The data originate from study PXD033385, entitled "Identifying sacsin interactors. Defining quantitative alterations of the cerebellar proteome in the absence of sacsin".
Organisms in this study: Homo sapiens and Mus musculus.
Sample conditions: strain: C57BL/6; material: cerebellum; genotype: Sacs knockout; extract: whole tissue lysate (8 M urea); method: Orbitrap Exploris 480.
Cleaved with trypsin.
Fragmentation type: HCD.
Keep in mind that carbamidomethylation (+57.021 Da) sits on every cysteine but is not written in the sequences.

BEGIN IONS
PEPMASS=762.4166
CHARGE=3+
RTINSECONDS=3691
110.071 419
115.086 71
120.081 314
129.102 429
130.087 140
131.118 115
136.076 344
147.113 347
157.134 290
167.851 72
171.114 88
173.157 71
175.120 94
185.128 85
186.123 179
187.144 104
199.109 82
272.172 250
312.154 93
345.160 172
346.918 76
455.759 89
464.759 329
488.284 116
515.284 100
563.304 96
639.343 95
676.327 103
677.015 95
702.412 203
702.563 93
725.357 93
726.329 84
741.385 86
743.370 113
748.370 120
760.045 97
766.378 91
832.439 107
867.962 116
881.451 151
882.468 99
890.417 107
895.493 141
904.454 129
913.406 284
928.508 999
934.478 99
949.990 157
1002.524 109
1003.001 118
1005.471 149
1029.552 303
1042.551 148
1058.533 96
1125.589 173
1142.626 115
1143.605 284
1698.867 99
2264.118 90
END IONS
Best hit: GKLTPSPVDFTITPETLQNVK [0.90]
Mods: none; Chemical formula: C103H169N25O33; Calculated monoisotopic mass: 2284.2315 Da; Precursor mass error: -1.5 ppm; Explained intensity: 49%; Protein match: Vacuolar protein sorting-associated protein 26C (Vps26c, O35075); Species: Mus musculus; Order not fixed by the main ion series: G1-K2, L3-D9, P14-E15, T16-L17, Q18-V20
Interpreted peaks: y8 at 928.508, y1-H2O at 129.102, y1 at 147.113, y8++ at 464.759, Imm-F at 120.081, y9 at 1029.552, b11 at 1143.605, y6 at 702.412, b2 at 186.123, b11-H2O at 1125.589, b10 at 1042.551, b9 at 895.493, y1-NH3 at 130.087, y4 at 488.284, y10 at 1142.626, y9++ at 515.284, y17-H2O++ at 934.478, b11-H2O++ at 563.304, int(PVD) at 312.154, y8-H2O++ at 455.759, int(TP-CO) at 171.114, int(TP) at 199.109